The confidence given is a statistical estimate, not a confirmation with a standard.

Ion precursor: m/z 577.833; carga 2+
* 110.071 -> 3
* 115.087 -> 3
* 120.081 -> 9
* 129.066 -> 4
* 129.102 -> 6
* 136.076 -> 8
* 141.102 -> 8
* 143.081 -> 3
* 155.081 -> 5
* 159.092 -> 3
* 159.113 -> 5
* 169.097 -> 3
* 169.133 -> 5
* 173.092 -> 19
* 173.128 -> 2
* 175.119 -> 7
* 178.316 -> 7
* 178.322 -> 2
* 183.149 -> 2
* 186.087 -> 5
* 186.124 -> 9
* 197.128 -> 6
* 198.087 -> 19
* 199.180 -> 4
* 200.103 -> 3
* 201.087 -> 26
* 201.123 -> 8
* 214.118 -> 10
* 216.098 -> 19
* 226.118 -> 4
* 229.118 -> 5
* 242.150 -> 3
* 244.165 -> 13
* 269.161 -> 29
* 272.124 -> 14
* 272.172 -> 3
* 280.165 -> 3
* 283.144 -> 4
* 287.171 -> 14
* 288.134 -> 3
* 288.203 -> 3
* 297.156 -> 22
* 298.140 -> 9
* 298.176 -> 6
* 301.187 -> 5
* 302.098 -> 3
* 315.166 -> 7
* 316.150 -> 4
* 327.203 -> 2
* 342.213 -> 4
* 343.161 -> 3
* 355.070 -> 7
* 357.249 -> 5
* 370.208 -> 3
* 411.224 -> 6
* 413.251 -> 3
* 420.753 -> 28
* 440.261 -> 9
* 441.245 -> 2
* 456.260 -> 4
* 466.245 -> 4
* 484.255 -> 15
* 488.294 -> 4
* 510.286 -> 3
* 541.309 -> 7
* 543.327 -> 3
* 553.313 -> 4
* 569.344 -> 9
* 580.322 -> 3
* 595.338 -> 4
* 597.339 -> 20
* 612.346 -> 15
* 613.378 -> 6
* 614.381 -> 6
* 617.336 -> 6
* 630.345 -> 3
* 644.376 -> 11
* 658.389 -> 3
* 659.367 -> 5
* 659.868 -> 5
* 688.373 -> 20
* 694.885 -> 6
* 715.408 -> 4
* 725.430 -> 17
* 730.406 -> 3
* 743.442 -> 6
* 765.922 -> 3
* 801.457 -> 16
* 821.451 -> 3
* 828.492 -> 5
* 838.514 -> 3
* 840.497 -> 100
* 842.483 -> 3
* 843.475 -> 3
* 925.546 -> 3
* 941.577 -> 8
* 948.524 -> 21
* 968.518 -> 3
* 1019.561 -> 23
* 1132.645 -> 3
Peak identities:
y2+ +PK: 244.17
y3+ +L: 357.25
y4+ +W: 543.33
y5+ +T: 644.38
y6+ +V: 743.44
y7+ +P: 840.50
y7++: 420.75
b2+ +AG: 129.07
b3+ +S: 216.10
b4+ +V: 315.17
y1-H2O+: 129.10
y6-H2O+: 725.43
b3-H2O+: 198.09
b4-H2O+: 297.16
a4+: 287.17
int(PVT-H2O): 280.17
int(PVT): 298.18
int(PVTW): 484.26
int(PVTWL): 597.34
imm(W): 159.09
Rank 1: AGSVPVTWLPK 0.99
Modified residues: none | Theoretical neutral mass: 1153.6495 Da | Bond coverage: 8 of 10 | Observed mass: 1153.651 Da | Order not fixed by the main ion series: A1-G2, P10-K11
Apparently also in the isolation window: AEAAAGAGLAFLAENAKR/3 at m/z 577.64, with y1+ 175.12, b2+ 201.09, b3+ 272.12, b4+ 343.16, y4+ 488.29, y5+ 617.34, y6+ 688.37, y7+ 801.46, y8+ 948.52, y9+ 1019.56, y10+ 1132.65

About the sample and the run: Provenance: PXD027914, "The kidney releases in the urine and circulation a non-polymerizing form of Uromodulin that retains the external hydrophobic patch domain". Proteolysis: trypsin. Fragmented using HCD.